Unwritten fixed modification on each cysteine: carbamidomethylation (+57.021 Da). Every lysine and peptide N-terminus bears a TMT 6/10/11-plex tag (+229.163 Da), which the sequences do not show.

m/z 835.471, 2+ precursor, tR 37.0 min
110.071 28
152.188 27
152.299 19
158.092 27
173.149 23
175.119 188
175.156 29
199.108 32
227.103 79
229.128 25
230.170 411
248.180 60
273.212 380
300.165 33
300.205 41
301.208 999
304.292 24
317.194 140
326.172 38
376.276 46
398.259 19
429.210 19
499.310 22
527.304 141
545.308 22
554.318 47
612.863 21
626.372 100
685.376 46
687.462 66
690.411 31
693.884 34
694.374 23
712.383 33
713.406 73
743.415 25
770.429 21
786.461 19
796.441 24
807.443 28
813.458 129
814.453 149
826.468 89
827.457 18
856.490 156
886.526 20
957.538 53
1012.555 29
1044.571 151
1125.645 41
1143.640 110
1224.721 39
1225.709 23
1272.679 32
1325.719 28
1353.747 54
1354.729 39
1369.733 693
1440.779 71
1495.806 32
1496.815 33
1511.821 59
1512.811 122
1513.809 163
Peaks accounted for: 175.119 [y(1) +R], 317.194 [y(3) +AA], 545.308 [y(5) +VE], 856.490 [y(8) +PTL], 957.538 [y(9) +T], 1044.571 [y(10) +S], 1143.640 [y(11) +V], 1272.679 [y(12) +Q(+0.98)], 1369.733 [y(13) +P], 685.376 [y(13)++], 301.208 [b(1) +A], 398.259 [b(2) +P], 527.304 [b(3) +Q(+0.98)], 626.372 [b(4) +V], 713.406 [b(5) +S], 814.453 [b(6) +T], 1012.555 [b(8) +PT], 1125.645 [b(9) +L], 1353.747 [b(11) +VE], 158.092 [y(1)-NH3], 229.128 [y(2)-NH3], 300.165 [y(3)-NH3], 429.210 [y(4)-NH3], 796.441 [b(6)-H2O], 273.212 [a(1)], 499.310 [a(3)], 786.461 [a(6)], 826.468 [precursor-H2O++], 199.108 [internal-TP], 227.103 [internal-PQ(+0.98)], 326.172 [internal-PQ(+0.98)V], 230.170 [intact tag]
Assignment: APQ(+0.98)VSTPTLVEAAR
Confidence: 99%
Competing matches: n/a
Modifications: deamidation on Q3
Formula: C70[13C]4H125N18[15N]O24
Explained intensity: 76%
Protein's organism: Rattus norvegicus
Observed mass: 1668.927 Da
Stretches of unproven order: P7-T8, V10-E11

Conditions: Sample: Rattus norvegicus. The enzyme used for digestion was trypsin. Fragmentation by HCD; spectra measured on Q Exactive HF.